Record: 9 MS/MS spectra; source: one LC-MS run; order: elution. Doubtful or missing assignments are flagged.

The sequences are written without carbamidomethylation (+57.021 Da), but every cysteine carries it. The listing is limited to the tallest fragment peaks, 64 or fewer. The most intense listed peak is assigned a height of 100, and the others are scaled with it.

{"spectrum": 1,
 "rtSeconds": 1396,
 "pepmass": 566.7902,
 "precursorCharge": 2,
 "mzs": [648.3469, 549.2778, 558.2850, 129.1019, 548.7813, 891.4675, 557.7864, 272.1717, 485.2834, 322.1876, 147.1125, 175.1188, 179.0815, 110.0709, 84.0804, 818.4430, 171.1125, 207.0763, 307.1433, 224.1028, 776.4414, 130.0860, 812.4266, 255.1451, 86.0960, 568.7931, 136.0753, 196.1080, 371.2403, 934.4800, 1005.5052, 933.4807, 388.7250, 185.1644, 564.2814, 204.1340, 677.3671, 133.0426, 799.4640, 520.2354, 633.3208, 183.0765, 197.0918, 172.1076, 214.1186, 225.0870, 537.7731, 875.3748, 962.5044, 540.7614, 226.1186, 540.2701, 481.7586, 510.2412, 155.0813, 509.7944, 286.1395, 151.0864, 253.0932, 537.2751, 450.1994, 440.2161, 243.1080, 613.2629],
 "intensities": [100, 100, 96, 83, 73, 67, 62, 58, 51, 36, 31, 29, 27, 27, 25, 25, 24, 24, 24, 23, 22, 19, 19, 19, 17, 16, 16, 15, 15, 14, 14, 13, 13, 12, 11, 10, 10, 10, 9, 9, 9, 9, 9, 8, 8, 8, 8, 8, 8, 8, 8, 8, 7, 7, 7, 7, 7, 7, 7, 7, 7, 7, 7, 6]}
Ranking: unassigned

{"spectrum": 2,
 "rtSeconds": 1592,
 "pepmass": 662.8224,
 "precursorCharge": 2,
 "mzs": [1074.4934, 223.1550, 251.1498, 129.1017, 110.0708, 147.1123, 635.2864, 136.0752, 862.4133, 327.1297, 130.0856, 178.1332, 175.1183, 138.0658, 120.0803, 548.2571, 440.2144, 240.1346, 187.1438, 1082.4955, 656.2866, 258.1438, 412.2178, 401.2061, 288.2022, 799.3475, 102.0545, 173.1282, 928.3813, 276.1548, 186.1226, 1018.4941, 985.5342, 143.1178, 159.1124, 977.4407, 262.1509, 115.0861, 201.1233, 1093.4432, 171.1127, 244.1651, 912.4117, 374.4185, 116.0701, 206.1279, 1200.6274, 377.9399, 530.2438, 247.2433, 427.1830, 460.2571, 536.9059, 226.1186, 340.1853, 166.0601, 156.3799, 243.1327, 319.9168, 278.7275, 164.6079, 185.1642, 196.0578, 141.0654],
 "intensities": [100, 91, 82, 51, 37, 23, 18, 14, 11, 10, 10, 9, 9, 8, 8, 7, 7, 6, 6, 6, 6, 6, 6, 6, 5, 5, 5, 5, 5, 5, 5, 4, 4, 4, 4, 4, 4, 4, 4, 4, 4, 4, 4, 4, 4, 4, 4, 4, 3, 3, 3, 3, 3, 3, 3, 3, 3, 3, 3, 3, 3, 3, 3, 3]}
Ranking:
* HLPDNISEE[+14.0157]EK, probability 75%
* HLPDNISE[+14.0157]EEK, probability 15%
These differ only in where the modification sits.
Assignments for the first candidate: 147.1123 = y1 | 276.1548 = y2 | 548.2571 = y4 | 635.2864 = y5 | 862.4133 = y7 | 977.4407 = y8 | 1074.4934 = y9 | 251.1498 = b2 | 129.1017 = y1-18 | 130.0856 = y1-17 | 258.1438 = y2-18 | 401.2061 = y3-18 | 530.2438 = y4-18 | 223.1550 = a2 | 173.1282 = internal IS-28 | 201.1233 = internal IS | 327.1297 = internal PDN | 440.2144 = internal LPDN | 656.2866 = internal PDNISE | 102.0545 = imm(E) | 110.0708 = imm(H)

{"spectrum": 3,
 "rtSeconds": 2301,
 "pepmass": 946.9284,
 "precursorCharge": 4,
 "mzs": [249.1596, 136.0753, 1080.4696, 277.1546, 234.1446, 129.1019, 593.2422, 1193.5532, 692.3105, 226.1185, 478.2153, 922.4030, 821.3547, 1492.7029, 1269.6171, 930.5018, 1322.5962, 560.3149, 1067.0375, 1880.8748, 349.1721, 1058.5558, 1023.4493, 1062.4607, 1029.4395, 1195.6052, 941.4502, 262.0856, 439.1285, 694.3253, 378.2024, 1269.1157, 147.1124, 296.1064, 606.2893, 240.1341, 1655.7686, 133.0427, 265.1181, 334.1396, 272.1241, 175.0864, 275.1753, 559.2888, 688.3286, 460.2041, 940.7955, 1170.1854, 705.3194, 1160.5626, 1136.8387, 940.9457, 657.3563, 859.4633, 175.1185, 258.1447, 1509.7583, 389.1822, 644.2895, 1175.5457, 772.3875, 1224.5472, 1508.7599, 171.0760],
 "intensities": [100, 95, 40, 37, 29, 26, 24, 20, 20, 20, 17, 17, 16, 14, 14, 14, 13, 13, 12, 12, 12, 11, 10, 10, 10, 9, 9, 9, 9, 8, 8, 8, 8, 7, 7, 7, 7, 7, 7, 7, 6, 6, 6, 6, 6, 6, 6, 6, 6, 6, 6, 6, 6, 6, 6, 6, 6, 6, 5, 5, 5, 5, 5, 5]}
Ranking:
* IYTSTCYDEN[+0.9840]GKDVEKPQYGLELGTTEVDEDSK, probability 70%
Assignments: 147.1124 = y1 | 234.1446 = y2 | 349.1721 = y3 | 478.2153 = y4 | 593.2422 = y5 | 692.3105 = y6 | 821.3547 = y7 | 922.4030 = y8 | 1023.4493 = y9 | 1080.4696 = y10 | 1193.5532 = y11 | 1322.5962 = y12 | 1492.7029 = y14 | 1655.7686 = y15 | 1880.8748 = y17 | 940.9457 = y17^2 | 1269.1157 = y23^2 | 1170.1854 = y31^3 | 1224.5472 = y32^3 | 277.1546 = b2 | 378.2024 = b3 | 129.1019 = y1-18 | 460.2041 = y4-18 | 1062.4607 = y10-18 | 1175.5457 = y11-18 | 249.1596 = a2 | 226.1185 = internal PQ | 240.1341 = internal EK-18 | 258.1447 = internal EK | 262.0856 = internal TC | 265.1181 = internal YT | 389.1822 = internal PQY | 439.1285 = internal CYD | 559.2888 = internal PQYGL | 688.3286 = internal PQYGLE | 133.0427 = imm(C(cam)) | 136.0753 = imm(Y) | 941.4502 = y17^2 13C | 1269.6171 = y23^2 13C

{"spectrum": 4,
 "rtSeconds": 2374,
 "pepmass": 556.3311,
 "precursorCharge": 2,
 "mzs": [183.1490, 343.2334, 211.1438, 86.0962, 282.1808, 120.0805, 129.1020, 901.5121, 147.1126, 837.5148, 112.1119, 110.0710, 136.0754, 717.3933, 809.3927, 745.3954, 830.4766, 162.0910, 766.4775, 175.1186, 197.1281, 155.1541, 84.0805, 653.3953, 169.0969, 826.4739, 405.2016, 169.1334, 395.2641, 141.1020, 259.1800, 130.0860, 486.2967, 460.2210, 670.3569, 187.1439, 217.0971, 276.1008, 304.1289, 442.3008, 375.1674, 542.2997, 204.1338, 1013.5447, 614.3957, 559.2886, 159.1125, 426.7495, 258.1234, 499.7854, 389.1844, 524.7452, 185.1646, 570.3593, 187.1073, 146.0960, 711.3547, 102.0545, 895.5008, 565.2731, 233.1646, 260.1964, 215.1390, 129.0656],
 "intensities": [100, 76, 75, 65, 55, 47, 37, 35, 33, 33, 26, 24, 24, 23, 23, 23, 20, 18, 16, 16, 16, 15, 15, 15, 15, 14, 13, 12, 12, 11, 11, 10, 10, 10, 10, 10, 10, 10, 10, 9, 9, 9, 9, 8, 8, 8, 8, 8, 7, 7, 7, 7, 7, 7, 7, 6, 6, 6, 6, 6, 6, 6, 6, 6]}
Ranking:
* [+26.0157]-LAALM[+15.9949]QVPVK, probability 85%
Modifications: an acetaldehyde adduct on the N-terminus and oxidation on M5; Intensity explained: 63%
Assignments: 147.1126 = y1 | 343.2334 = y3 | 442.3008 = y4 | 570.3593 = y5 | 717.3933 = y6 | 830.4766 = y7 | 901.5121 = y8 | 211.1438 = b2 | 282.1808 = b3 | 395.2641 = b4 | 542.2997 = b5 | 670.3569 = b6 | 129.1020 = y1-18 | 130.0860 = y1-17 | 653.3953 = y6-64 | 766.4775 = y7-64 | 837.5148 = y8-64 | 112.1119 = a1 | 183.1490 = a2 | 169.1334 = internal VP-28 | 197.1281 = internal VP | 276.1008 = internal M[+15.9949]Q | 375.1674 = internal M[+15.9949]QV | 389.1844 = internal LM[+15.9949]Q | 460.2210 = internal ALM[+15.9949]Q | 84.0805 = imm(K-17) | 86.0962 = imm(L/I)

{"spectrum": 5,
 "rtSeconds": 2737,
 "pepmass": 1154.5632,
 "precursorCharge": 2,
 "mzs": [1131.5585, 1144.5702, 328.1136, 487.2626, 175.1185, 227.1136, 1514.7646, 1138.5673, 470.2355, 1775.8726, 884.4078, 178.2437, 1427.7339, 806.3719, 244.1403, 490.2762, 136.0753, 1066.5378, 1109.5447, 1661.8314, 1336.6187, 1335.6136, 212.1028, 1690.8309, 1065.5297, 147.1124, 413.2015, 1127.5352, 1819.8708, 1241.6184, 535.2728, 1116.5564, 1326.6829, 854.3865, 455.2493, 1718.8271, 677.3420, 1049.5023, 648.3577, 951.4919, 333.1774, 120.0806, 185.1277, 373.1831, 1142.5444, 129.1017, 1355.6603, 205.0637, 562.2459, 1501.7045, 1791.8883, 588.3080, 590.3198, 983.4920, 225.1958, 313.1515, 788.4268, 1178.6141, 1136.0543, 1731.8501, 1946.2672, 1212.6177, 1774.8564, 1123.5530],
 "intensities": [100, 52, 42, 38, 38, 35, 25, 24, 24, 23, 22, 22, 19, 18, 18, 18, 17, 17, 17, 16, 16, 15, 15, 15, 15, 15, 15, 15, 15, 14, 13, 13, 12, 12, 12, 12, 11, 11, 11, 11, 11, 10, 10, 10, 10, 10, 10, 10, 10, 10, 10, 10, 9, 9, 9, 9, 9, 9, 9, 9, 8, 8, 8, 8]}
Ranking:
* SRWTNFSTFIN[+0.9840]YSITPNTR as its M+2 isotope, probability 75%
* SRWTN[+0.9840]FSTFINYSITPNTR as its M+2 isotope, probability 15%
Assignments for the first candidate: 175.1185 = y1 | 487.2626 = y4 | 588.3080 = y5 | 788.4268 = y7 | 951.4919 = y8 | 1066.5378 = y9 | 1326.6829 = y11 | 1427.7339 = y12 | 1514.7646 = y13 | 1661.8314 = y14 | 1775.8726 = y15 | 244.1403 = b2 | 1127.5352 = b9 | 1355.6603 = b11 | 1718.8271 = b14 | 1819.8708 = b15 | 373.1831 = y3-17 | 470.2355 = y4-17 | 1049.5023 = y9-17 | 227.1136 = b2-17 | 413.2015 = b3-17 | 1109.5447 = b9-18 | 1501.7045 = b12-17 | 1690.8309 = a14 | 1791.8883 = a15 | 1144.5702 = precursor-18^2 | 212.1028 = internal PN | 313.1515 = internal TPN | 120.0806 = imm(F) | 136.0753 = imm(Y)

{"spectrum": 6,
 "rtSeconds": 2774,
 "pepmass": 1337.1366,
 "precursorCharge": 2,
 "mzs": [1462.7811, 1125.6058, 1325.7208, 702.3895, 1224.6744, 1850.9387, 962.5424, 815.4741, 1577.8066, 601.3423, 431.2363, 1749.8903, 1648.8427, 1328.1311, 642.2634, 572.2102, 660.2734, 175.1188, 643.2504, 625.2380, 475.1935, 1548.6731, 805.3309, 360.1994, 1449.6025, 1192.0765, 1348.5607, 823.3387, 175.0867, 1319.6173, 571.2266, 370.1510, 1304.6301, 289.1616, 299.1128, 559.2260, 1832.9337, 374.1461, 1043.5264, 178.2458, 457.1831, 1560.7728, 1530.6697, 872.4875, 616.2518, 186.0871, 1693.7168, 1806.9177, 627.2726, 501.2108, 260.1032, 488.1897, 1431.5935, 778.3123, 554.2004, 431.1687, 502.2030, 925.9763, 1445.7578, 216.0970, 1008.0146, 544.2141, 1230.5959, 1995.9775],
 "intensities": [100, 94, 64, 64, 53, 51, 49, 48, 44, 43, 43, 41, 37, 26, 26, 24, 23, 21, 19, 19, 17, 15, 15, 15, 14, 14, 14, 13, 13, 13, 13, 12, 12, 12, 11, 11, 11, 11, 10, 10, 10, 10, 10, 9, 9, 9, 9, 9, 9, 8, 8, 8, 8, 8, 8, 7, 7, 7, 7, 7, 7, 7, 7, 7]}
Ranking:
* TGGGW[+15.9949]NAYTTADHTVYFLTGIAANR, probability 70%
Assignments: 175.1188 = y1 | 289.1616 = y2 | 360.1994 = y3 | 431.2363 = y4 | 601.3423 = y6 | 702.3895 = y7 | 815.4741 = y8 | 962.5424 = y9 | 1125.6058 = y10 | 1224.6744 = y11 | 1325.7208 = y12 | 1462.7811 = y13 | 1577.8066 = y14 | 1648.8427 = y15 | 1749.8903 = y16 | 1850.9387 = y17 | 925.9763 = y17^2 | 216.0970 = b3 | 475.1935 = b5 | 660.2734 = b7 | 823.3387 = b8 | 1348.5607 = b13 | 1449.6025 = b14 | 1548.6731 = b15 | 1445.7578 = y13-17 | 1560.7728 = y14-17 | 1832.9337 = y17-18 | 1995.9775 = y18-18 | 1192.0765 = y21-18^2 | 457.1831 = b5-18 | 571.2266 = b6-18 | 572.2102 = b6-17 | 642.2634 = b7-18 | 643.2504 = b7-17 | 805.3309 = b8-18 | 1431.5935 = b14-18 | 1530.6697 = b15-18 | 1693.7168 = b16-18 | 1328.1311 = precursor-18^2 | 186.0871 = internal NA | 260.1032 = internal GW[+15.9949] | 374.1461 = internal GW[+15.9949]N | 431.1687 = internal GGW[+15.9949]N

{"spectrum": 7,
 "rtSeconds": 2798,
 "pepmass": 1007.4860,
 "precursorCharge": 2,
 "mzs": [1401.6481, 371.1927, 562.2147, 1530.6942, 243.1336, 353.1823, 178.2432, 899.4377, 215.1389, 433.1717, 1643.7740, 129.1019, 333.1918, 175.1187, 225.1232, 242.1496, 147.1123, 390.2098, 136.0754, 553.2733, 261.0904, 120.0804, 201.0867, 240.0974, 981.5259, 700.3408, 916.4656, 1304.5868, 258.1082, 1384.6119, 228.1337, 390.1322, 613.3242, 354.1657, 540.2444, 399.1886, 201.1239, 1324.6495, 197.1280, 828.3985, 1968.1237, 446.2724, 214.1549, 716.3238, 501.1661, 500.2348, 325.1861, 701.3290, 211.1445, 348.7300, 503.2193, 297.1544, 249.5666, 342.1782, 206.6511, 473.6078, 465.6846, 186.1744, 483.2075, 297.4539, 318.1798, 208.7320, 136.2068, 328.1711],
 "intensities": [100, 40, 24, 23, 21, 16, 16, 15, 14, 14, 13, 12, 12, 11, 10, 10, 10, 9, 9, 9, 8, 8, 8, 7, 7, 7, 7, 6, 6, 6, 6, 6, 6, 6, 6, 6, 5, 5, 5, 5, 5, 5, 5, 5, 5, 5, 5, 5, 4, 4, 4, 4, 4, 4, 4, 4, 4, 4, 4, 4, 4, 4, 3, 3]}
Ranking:
* LEQLEPM[+31.9898]EIAQFYTNR, probability 85%
Modifications: dioxidation on M7; Intensity explained: 65%
Assignments: 175.1187 = y1 | 390.2098 = y3 | 553.2733 = y4 | 700.3408 = y5 | 828.3985 = y6 | 899.4377 = y7 | 1304.5868 = y10 | 1401.6481 = y11 | 701.3290 = y11^2 | 1530.6942 = y12 | 1643.7740 = y13 | 243.1336 = b2 | 371.1927 = b3 | 613.3242 = b5 | 1384.6119 = y11-17 | 225.1232 = b2-18 | 353.1823 = b3-18 | 354.1657 = b3-17 | 215.1389 = a2 | 214.1549 = internal QL-28 | 240.0974 = internal EQ-18 | 242.1496 = internal QL | 258.1082 = internal EQ | 261.0904 = internal PM[+31.9898] | 390.1322 = internal EPM[+31.9898] | 500.2348 = internal EQLE | 503.2193 = internal LEPM[+31.9898] | 540.2444 = internal QFYT | 120.0804 = imm(F) | 136.0754 = imm(Y)

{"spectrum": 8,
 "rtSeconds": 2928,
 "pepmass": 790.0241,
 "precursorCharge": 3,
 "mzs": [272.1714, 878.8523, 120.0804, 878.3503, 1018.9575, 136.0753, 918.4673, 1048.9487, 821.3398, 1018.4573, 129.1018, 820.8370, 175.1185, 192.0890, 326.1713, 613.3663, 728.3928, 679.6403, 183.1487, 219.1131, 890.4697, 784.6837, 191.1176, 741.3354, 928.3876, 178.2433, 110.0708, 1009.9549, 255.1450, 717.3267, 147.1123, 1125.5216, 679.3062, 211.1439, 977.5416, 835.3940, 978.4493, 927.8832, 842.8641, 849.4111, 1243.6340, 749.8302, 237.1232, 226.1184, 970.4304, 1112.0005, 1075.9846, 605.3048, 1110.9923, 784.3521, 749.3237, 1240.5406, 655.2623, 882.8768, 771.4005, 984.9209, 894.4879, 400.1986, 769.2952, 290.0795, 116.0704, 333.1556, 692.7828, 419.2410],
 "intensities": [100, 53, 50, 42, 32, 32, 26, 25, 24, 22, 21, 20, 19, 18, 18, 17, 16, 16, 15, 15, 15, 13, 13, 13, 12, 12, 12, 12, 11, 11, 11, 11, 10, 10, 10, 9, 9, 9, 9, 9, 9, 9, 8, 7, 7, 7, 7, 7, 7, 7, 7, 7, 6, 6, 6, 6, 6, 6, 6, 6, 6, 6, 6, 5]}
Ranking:
* FANPYQAAQYGYIDDVIEPR with a calcium ion in place of two protons (+37.947 Da); the site is not settled, probability 40%
Assignments: 175.1185 = y1 | 272.1714 = y2 | 613.3663 = y5 | 728.3928 = y6 | 1018.4573 = y17^2 | 679.3062 = y17^3 | 1110.9923 = y19^2 | 219.1131 = b2 | 333.1556 = b3 | 255.1450 = y2-17 | 191.1176 = a2 | 784.3521 = precursor-17^3 | 120.0804 = imm(F) | 136.0753 = imm(Y) | 679.6403 = y17^3 13C | 784.6837 = precursor-17^3 13C | 1018.9575 = y17^2 13C

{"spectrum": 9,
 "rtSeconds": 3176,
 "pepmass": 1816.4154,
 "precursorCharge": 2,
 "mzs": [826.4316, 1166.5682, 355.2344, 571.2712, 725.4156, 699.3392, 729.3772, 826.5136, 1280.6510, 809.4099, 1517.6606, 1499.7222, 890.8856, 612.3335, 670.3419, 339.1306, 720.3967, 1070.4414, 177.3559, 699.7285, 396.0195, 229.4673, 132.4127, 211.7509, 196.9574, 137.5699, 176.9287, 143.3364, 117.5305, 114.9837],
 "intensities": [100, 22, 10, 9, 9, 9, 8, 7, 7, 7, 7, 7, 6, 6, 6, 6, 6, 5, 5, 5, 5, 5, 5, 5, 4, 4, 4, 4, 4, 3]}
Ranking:
* IIAGIEQPTSGEVVFSPGYSVGYLPQDPPLNEEK as its M+1 isotope, probability 60%
Assignments: 729.3772 = y6 | 826.4316 = y7 | 1166.5682 = y10 | 1499.7222 = y13 | 355.2344 = b4 | 725.4156 = b7 | 809.4099 = y7-17 | 571.2712 = internal PTSGEV

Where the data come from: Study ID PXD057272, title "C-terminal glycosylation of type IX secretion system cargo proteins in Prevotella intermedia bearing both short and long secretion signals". Source species: Prevotella intermedia ATCC 25611 = DSM 20706. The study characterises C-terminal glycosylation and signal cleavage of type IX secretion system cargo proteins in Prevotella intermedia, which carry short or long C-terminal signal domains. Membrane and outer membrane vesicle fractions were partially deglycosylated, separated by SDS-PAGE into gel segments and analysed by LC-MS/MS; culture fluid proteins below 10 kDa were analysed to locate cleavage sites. Conditions of this sample: strain: ATCC 25611; medium: brain-heart infusion and tryptic soy broth with hemin, vitamin K and cysteine; time: 24 h growth. The protease used was trypsin. The peptides were measured on Orbitrap Fusion Lumos.